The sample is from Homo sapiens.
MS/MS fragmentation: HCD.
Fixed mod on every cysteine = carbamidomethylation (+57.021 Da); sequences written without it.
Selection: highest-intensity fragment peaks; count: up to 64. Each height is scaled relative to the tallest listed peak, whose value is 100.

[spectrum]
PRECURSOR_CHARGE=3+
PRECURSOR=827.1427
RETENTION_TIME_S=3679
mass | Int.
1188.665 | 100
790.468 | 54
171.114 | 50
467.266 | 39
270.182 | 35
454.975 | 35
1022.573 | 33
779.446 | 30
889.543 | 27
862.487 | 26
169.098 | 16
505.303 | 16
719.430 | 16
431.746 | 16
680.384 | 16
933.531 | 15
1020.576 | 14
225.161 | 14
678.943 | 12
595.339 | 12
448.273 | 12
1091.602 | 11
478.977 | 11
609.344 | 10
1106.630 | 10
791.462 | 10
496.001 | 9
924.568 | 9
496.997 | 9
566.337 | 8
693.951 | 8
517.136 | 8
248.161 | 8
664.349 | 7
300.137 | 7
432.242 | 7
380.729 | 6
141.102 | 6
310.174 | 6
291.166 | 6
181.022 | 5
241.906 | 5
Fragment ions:
  248.161 y2 +TK
  448.273 y4 +TV
  505.303 y5 +G
  719.430 y7 +TL
  790.468 y8 +A
  889.543 y9 +V
  1020.576 y10 +M
  1091.602 y11 +A
  1188.665 y12 +P
  171.114 b2 +VA
  270.182 b3 +V
  141.102 internal AP-CO
  169.098 internal AP
  300.137 internal PAM
  609.344 internal PLGPIM
ID: VAVPLGPIMAVTAAPAMVATLGTVTK, strong, 90%
Modifications: none; Mass error: +4.4 ppm; Protein match: Serine/threonine-protein phosphatase 6 regulatory subunit 2 (PPP6R2, O75170); Position in protein: 924-949; Taxon: Homo sapiens; Precursor neutral mass: 2478.406 Da; Order taken from the database: V1-A2, P4-A14, T20-L21, T23-V24, T25-K26